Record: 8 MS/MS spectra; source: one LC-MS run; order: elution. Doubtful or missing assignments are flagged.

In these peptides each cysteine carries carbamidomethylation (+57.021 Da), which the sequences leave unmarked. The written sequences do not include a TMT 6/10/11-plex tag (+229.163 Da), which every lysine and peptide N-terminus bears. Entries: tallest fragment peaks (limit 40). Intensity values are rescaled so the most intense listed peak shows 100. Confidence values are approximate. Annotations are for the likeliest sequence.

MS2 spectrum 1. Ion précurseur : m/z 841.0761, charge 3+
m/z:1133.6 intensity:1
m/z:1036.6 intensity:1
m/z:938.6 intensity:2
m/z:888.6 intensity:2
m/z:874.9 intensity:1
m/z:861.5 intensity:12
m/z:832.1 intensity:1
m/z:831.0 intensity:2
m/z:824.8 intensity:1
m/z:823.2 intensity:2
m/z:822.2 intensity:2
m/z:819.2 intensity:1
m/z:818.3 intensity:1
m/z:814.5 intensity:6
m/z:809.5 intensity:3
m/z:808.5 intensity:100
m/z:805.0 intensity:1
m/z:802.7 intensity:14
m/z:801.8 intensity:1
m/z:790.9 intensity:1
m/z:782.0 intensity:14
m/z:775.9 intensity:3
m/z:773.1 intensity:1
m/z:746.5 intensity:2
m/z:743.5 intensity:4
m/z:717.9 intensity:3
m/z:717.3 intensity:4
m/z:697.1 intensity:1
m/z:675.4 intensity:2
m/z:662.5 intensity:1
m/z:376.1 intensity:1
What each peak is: none
Likeliest peptide: no confident match

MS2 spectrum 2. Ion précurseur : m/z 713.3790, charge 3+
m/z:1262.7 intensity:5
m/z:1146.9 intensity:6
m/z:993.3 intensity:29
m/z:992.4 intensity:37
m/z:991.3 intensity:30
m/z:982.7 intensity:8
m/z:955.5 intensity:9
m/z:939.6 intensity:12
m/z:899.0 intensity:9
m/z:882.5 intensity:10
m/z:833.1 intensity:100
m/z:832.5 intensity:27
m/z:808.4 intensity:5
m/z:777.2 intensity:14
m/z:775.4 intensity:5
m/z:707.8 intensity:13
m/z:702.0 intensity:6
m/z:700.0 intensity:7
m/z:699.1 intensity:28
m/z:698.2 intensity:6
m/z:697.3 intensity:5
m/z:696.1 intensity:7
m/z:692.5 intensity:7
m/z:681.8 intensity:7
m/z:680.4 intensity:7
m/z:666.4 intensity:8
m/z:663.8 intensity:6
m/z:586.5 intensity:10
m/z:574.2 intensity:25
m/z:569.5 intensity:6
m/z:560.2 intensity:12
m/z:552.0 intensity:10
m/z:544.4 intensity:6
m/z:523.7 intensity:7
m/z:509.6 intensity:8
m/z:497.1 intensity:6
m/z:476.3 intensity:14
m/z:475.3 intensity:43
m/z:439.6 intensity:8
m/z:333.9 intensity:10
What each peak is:
475.3  y4+
808.4  y7+ +SMD
992.4  y9+ +PS
497.1  y9++
777.2  y15++
586.5  b3+ +LSR
1146.9  b9+
832.5  b14++
982.7  b17++ +VNS
569.5  b3-NH3+
707.8  p-H2O+++
476.3  y4+ isotope
993.3  y9+ isotope
Likeliest peptide: LSRPPPPATPSSMDVNSR [0.90]
Theoretical neutral mass: 2137.1153 Da | Bonds covered: 5 of 17

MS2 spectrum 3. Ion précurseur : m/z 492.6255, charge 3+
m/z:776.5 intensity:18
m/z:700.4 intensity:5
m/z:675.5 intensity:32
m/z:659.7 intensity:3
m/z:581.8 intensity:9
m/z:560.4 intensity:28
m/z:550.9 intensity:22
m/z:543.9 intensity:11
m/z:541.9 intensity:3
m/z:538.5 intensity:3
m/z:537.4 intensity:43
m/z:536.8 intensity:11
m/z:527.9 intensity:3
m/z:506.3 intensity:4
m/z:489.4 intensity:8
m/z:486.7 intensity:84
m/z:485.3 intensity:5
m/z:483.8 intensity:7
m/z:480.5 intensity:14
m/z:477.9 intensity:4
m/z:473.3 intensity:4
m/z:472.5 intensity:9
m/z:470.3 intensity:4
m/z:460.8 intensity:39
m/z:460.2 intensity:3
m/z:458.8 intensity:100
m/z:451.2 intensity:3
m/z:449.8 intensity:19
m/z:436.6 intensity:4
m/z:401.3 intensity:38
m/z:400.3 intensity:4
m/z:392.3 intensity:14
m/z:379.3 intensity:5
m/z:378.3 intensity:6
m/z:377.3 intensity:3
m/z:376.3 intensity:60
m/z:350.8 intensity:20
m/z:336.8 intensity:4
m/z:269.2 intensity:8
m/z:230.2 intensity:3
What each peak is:
376.3  y1+ +K
489.4  y2+ +I
560.4  y3+ +A
675.5  y4+ +D
776.5  y5+ +T
470.3  y6++ +Y
400.3  b2+ +LG
537.4  b3+ +H
269.2  b3++
700.4  b4+ +Y
350.8  b4++
401.3  b5++ +T
458.8  b6++ +D
550.9  b8++ +AI
472.5  y2-NH3+
392.3  b5-H2O++
449.8  b6-H2O++
485.3  b7-H2O++
541.9  b8-H2O++
486.7  p-H2O+++
377.3  y1+ isotope
538.5  b3+ isotope
Likeliest peptide: LGHYTDAIK [0.99]
Theoretical neutral mass: 1474.8550 Da | Bonds covered: 7 of 8

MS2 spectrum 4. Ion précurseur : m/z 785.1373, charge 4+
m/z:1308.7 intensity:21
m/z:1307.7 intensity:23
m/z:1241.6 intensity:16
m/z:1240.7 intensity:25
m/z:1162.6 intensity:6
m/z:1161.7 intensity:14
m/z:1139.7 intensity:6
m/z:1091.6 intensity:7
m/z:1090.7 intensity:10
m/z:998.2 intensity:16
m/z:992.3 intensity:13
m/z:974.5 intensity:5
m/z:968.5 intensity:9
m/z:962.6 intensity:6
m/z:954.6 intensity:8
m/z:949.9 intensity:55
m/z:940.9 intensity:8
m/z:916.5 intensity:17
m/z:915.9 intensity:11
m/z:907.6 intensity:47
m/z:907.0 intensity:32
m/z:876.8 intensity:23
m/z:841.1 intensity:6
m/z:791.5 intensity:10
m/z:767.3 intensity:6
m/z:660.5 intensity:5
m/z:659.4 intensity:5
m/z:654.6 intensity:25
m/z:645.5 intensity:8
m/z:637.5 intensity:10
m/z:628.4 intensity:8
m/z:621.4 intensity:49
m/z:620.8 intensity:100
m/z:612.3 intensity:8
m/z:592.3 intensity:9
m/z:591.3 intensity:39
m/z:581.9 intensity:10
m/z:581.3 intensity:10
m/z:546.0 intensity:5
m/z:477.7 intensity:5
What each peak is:
659.4  y6+
1307.7  y12+
628.4  b4+
791.5  b5+ +Y
954.6  b6+ +Y
1139.7  b8+ +GQ
1240.7  b9+ +T
620.8  b9++
907.0  b16-H2O++
915.9  b16++ or y8+
1241.6  b9+ isotope
1308.7  y12+ isotope
Likeliest peptide: QQAAYYGQTPGPGGPQPPPTQQGQQQAQ [0.90]
Theoretical neutral mass: 3136.5165 Da | Bonds covered: 7 of 27

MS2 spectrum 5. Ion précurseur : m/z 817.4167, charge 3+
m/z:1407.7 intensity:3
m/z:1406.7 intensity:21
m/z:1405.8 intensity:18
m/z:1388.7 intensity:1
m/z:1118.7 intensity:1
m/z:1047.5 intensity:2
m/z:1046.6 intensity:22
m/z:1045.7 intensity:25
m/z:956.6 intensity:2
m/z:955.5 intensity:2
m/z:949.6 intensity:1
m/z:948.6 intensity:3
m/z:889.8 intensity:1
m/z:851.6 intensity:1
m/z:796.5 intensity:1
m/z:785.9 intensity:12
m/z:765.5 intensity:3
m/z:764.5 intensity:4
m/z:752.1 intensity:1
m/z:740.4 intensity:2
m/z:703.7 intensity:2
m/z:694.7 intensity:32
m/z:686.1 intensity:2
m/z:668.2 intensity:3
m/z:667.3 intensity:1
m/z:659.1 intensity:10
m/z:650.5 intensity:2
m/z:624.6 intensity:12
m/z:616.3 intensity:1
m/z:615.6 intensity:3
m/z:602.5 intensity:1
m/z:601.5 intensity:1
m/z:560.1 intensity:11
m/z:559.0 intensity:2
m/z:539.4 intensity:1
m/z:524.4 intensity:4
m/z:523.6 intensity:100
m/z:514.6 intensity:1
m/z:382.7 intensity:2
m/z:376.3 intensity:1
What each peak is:
376.3  y1+ +K
539.4  y2+ +Y
764.5  y4+ +PQ
948.6  y6+ +PS
1045.7  y7+ +P
523.6  y7++
740.4  b4+
955.5  b6+ +TN
560.1  b7++ +Y
624.6  b8++ +E
668.2  b9++ +S
1405.8  b10+ +A
703.7  b10++
650.5  y3-NH3+
615.6  b8-H2O++
659.1  b9-H2O++
694.7  b10-H2O++
765.5  y4+ isotope
949.6  y6+ isotope
956.6  b6+ isotope
Likeliest peptide: SYLM(ox)TNYESAPPSPQYK [0.99]
Theoretical neutral mass: 2449.2241 Da | Bonds covered: 10 of 16

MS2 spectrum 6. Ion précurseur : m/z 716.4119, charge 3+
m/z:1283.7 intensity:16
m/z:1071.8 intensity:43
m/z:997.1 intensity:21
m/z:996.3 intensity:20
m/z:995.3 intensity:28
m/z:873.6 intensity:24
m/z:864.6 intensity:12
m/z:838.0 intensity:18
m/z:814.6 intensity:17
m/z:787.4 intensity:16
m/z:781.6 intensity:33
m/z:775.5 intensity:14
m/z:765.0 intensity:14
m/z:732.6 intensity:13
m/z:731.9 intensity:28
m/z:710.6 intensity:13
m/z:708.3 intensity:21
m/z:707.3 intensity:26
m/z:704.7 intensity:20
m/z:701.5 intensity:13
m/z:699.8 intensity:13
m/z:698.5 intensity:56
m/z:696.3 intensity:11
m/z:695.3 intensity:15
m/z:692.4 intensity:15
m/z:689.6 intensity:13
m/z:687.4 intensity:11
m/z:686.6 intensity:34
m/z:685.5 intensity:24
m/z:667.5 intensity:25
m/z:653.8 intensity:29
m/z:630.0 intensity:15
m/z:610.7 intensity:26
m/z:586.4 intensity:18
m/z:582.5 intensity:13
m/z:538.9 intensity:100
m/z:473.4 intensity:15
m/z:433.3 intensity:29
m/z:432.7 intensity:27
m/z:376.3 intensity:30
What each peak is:
473.4  y4+
586.4  y5+ +L
685.5  y6+ +V
814.6  y7+ +E
1071.8  y10+ +SGL
1283.7  y12+ +PD
699.8  y13++ +N
864.6  b3+ +KYN
538.9  b5++ +PD
582.5  b6++ +S
731.9  b9++ +GLE
781.6  b10++ +V
838.0  b11++ +L
873.6  b12++ +A
667.5  b8++ or y6-H2O+
710.6  p-H2O+++
Likeliest peptide: KYNPDSGLEVLAVQR [0.99]
Theoretical neutral mass: 2146.2152 Da | Bonds covered: 9 of 14

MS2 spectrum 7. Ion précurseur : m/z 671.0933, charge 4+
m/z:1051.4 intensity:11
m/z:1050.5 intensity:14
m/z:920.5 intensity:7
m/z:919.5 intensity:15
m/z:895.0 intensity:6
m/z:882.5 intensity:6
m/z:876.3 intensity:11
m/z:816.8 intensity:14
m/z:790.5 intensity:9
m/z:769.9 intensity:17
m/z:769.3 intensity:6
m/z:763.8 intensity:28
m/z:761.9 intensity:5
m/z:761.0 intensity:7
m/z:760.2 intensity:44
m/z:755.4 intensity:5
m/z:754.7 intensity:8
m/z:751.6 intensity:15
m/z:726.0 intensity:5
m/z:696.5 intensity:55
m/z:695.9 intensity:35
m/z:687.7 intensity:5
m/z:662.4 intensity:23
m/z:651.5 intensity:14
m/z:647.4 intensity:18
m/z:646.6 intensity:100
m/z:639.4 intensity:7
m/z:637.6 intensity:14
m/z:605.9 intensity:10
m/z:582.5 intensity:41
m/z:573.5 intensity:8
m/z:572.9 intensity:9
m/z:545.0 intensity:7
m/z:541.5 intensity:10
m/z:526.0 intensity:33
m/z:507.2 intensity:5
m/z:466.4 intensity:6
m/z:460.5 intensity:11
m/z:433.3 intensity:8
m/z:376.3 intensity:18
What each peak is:
376.3  y1+ +K
466.4  y6++
572.9  y8++ +NV
760.2  y11++ +QVF
816.8  y12++ +L
545.0  y12+++
790.5  b5+
919.5  b6+ +E
460.5  b6++
1050.5  b7+ +M
526.0  b7++
769.3  b11++
876.3  b13++ +NV
582.5  b8++ or y13-H2O+++
637.6  b9-H2O++ or y9-H2O++
646.6  y9++ or b9++
695.9  y10++ or b10++
920.5  b6+ isotope
1051.4  b7+ isotope
Likeliest peptide: SESQEEMLQVFNVETHTSK [0.99]
Theoretical neutral mass: 2680.3420 Da | Bonds covered: 7 of 18

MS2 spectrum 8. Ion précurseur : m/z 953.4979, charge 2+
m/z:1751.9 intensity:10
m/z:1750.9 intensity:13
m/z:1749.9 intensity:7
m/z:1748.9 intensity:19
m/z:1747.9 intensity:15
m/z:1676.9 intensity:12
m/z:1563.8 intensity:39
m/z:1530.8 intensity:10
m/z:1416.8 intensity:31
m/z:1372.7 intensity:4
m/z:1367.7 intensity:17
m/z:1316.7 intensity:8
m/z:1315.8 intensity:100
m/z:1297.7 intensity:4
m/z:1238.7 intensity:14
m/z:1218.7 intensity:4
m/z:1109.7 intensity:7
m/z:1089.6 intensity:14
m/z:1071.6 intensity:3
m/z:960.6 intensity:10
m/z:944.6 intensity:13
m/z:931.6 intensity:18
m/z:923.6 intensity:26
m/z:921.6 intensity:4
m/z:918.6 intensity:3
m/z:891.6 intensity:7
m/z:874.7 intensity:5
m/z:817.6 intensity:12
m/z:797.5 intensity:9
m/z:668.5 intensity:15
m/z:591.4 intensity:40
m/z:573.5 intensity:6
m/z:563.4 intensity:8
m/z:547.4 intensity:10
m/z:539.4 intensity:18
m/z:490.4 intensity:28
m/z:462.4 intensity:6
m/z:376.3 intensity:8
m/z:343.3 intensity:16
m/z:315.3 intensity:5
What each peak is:
376.3  y1+ +K
539.4  y2+ +Y
668.5  y3+ +E
797.5  y4+ +E
960.6  y5+ +Y
1089.6  y6+ +E
1218.7  y7+ +E
1315.8  y8+ +P
1416.8  y9+ +T
1563.8  y10+ +F
343.3  b1+ +L
490.4  b2+ +F
591.4  b3+ +T
817.6  b5+ +PE
1109.7  b7+ +EY
1238.7  b8+ +E
1367.7  b9+ +E
1530.8  b10+ +Y
1071.6  y6-H2O+
1297.7  y8-H2O+
573.5  b3-H2O+
315.3  a1+
462.4  a2+
563.4  a3+
918.6  a6+
944.6  p-H2O++
1316.7  y8+ isotope
Likeliest peptide: LFTPEEYEEYK [0.99]
Theoretical neutral mass: 1904.9813 Da | Bonds covered: 10 of 10

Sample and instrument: Sample species: Homo sapiens. Experimental condition: run type: fraction series; strain: Jurkat; material: cells; health: T-cell acute lymphoblastic leukemia cell line; time: 4 hours; tmt channels: vehicle (DMSO) x3, ALV1 1 µM, ALV2 1 µM; fraction: 21. The peptides come from proteins digested with trypsin. The fragmentation method was CID, and the measurements were made on Orbitrap Fusion Lumos. Fragments were measured at unit resolution, so match them within 0.5 m/z.